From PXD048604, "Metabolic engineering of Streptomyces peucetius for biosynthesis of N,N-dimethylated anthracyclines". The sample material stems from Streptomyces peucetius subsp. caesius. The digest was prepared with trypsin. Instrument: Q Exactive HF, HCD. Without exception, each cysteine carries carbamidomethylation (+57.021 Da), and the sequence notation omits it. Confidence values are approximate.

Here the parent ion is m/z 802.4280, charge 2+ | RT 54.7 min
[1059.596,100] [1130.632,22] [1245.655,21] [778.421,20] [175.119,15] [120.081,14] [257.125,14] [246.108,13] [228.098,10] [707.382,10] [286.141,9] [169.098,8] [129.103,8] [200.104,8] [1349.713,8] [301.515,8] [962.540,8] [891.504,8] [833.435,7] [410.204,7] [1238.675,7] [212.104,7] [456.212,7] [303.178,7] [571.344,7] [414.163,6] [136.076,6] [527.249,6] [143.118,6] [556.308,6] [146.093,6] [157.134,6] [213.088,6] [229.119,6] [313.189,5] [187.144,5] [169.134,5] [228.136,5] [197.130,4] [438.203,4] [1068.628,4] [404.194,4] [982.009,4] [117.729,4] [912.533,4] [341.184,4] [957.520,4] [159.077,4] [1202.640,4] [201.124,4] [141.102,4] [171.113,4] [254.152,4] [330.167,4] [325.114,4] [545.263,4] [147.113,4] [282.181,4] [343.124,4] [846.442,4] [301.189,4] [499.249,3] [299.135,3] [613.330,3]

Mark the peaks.
m/z 175.12: y1
m/z 303.18: y3
m/z 707.38: y7
m/z 778.42: y8
m/z 891.50: y9
m/z 962.54: y10
m/z 1059.60: y11
m/z 1130.63: y12
m/z 1245.66: y13
m/z 246.11: b3
m/z 228.10: b3-H2O
m/z 341.18: b4-H2O
m/z 456.21: b5-H2O
m/z 527.25: b6-H2O
m/z 141.10: AP-CO internal
m/z 143.12: AV-CO internal
m/z 159.08: GT internal
m/z 169.10: AP internal
m/z 171.11: AV internal
m/z 201.12: LD-CO internal
m/z 228.14: VAG internal
m/z 229.12: LD internal
m/z 282.18: PAI internal
m/z 330.17: TLD internal
m/z 120.08: Imm-F

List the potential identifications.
{"SGTLDAPAIASFAVAGR": "99%"}

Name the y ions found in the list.
y1, y3, y7, y8, y9, y10, y11, y12 and y13.